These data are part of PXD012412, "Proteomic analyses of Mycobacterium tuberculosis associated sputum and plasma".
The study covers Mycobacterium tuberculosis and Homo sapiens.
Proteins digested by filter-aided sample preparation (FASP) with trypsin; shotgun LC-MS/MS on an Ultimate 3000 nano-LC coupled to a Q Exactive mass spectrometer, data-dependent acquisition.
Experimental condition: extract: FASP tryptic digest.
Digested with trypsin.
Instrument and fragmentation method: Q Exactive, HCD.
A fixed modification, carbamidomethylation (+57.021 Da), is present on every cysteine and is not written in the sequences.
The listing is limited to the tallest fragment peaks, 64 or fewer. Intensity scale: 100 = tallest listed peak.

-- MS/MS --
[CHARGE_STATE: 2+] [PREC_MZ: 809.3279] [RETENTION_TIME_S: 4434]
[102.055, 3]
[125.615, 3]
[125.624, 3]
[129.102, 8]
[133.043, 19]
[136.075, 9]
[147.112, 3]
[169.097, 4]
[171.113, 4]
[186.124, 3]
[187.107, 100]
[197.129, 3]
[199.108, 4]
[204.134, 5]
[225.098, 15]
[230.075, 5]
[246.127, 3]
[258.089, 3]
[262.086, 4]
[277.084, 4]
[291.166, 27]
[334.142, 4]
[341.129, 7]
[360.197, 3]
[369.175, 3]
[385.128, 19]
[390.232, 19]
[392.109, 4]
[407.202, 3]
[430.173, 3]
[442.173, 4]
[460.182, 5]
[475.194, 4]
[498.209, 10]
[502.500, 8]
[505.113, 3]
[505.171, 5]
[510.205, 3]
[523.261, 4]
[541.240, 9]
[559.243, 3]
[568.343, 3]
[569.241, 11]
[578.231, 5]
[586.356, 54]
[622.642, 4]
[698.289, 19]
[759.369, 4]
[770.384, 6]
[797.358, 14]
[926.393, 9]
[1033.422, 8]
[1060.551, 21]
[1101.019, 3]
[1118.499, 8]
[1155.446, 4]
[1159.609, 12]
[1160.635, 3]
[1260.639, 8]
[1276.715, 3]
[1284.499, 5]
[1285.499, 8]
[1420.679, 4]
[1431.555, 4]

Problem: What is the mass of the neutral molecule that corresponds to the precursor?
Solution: Mass (neutral) 1616.641 Da, computed as (m/z − 1.00728) × 2.

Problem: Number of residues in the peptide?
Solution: Peptide length = 14 residues.

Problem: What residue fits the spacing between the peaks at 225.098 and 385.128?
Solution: The spacing of 160.030 matches cysteine (C) with carbamidomethylation, whose residue mass is 160.031.

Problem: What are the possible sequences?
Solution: SHCIAEVENDEM[+15.9949]PA [0.99]

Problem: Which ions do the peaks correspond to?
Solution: 187.107: y2, 385.128: b3, 698.289: b6, 133.043: C(cam) immonium, 225.098: b2, 797.358: b7, 569.241: b5, 498.209: b4, 926.393: b8, 578.231: b10²⁺, 1284.499: b11, 334.142: y3, 1431.555: b12, 169.097: y2-H2O, 392.109: internal-DEM[+15.9949], 102.055: E immonium

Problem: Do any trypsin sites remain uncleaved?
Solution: The peptide contains none.

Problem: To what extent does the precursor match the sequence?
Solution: Error -2.1 ppm vs. calculated m/z 809.3296.

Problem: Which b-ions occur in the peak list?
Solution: b2, b3, b4, b5, b6, b7, b8, b10, b11 and b12.

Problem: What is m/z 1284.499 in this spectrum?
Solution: At m/z 1284.499: b11, corresponding to the first 11 residues (SHCIAEVENDE), charge 1+.